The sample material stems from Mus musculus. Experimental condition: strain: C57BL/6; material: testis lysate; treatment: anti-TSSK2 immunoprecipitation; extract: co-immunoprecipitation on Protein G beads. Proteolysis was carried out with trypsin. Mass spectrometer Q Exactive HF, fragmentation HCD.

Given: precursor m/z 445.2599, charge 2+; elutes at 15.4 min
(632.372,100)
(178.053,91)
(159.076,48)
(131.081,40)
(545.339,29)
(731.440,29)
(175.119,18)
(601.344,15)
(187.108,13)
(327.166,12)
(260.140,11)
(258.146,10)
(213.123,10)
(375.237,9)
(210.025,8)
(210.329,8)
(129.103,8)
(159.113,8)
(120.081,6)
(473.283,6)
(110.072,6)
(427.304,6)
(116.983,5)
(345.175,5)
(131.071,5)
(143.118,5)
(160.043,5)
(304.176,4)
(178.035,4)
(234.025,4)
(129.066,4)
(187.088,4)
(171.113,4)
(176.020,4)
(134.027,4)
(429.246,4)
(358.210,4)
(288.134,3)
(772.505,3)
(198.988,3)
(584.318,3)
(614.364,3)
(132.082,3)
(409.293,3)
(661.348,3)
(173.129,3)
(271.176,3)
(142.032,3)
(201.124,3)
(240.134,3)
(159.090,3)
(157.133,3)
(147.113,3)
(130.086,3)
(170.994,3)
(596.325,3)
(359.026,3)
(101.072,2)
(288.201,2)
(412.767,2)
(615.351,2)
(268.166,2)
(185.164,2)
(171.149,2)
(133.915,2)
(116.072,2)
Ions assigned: a2 131.081 | int AV-CO 143.118 | b2 159.076 | int VS-CO 159.113 | int AV 171.113 | int SL-CO 173.129 | y1 175.119 | int VS 187.108 | int SL 201.124 | b3-H2O 240.134 | b3 258.146 | y2-NH3 271.176 | y2 288.201 | b4-H2O 327.166 | b4 345.175 | y3-NH3 358.210 | y3 375.237 | y4-NH3 429.246 | y5 545.339 | y6-H2O 614.364 | y6-NH3 615.351 | y6 632.372 | y7 731.440
Peptide call: SAVSVASLR, probability 0.99
Chemical formula: C37H68N12O13; Mass error: +2.7 ppm; Explained intensity: 56%; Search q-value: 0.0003; Protein: Testis-specific serine kinase substrate (Tsks, O54887); Location: 393-401; Neutral mass: 888.505 Da; Order taken from the database: S1-A2, V5-A6